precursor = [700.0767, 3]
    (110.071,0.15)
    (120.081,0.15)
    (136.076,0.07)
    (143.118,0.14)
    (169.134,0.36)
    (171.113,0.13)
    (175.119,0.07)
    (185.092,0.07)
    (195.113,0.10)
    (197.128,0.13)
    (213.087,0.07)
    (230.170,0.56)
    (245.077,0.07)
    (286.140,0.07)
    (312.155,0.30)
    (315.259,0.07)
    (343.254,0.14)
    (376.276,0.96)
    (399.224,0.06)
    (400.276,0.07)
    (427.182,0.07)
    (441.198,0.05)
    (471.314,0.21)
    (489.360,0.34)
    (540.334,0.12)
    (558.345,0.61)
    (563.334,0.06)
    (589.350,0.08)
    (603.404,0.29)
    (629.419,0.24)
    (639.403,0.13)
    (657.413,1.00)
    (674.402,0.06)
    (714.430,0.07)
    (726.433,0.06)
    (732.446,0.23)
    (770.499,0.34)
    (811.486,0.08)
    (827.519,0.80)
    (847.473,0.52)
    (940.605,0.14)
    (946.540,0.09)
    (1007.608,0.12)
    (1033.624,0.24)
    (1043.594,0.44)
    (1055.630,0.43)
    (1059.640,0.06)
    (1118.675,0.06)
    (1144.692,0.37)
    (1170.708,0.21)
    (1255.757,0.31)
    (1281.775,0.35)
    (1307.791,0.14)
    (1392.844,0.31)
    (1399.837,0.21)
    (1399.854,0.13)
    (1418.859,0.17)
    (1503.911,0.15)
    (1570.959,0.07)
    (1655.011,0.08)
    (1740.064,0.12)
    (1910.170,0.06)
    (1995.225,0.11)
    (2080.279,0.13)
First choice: (tmt)-LGASVIGIDPVDENIK(tmt) [99%]
Modified residues: a TMT 6/10/11-plex tag on the N-terminus and a TMT 6/10/11-plex tag on K16; Chemical formula: C88[13C]8H162N20[15N]2O29; Calculated mass: 2097.2087 Da; Precursor error: -0.2 ppm; Share of listed intensity explained: 69%; Backbone bonds with an ion: 15 of 15; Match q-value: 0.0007; Protein: Ubiquinone biosynthesis O-methyltransferase, mitochondrial (COQ3, Q9NZJ6); Protein positions: 167-182; Protein's organism: Homo sapiens; Neutral mass: 2097.208 Da
Fragment ions: 376.276 y1 +K(tmt), 489.360 y2 +I, 603.404 y3 +N, 732.446 y4 +E, 847.473 y5 +D, 946.540 y6 +V, 1043.594 y7 +P, 343.254 b1 +(tmt)-L, 400.276 b2 +G, 471.314 b3 +A, 558.345 b4 +S, 657.413 b5 +V, 770.499 b6 +I, 827.519 b7 +G, 940.605 b8 +I, 1055.630 b9 +D, 714.430 y4-H2O, 540.334 b4-H2O, 639.403 b5-H2O, 315.259 a1, 629.419 a5, 143.118 internal IG-CO, 169.134 internal PV-CO, 171.113 internal IG, 185.092 internal DP-CO, 197.128 internal PV, 213.087 internal DP, 245.077 internal DE, 286.140 internal GID, 312.155 internal DPV, 399.224 internal IGID, 427.182 internal DPVD, 441.198 internal PVDE, 230.170 whole tag

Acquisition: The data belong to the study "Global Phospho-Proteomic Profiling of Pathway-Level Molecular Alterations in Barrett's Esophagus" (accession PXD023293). The material is from Homo sapiens. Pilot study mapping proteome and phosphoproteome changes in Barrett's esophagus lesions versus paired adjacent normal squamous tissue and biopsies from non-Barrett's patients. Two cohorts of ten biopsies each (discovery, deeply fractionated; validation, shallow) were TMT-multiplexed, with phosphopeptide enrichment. The sample: material: esophageal biopsy; multiplexed: Barrett's esophagus, paired adjacent normal and non-Barrett's control biopsies. Peptides were produced with trypsin as the protease. Measured on Q Exactive HF-X. Fragment m/z values are singly charged equivalents where a charge could be assigned, and as recorded otherwise.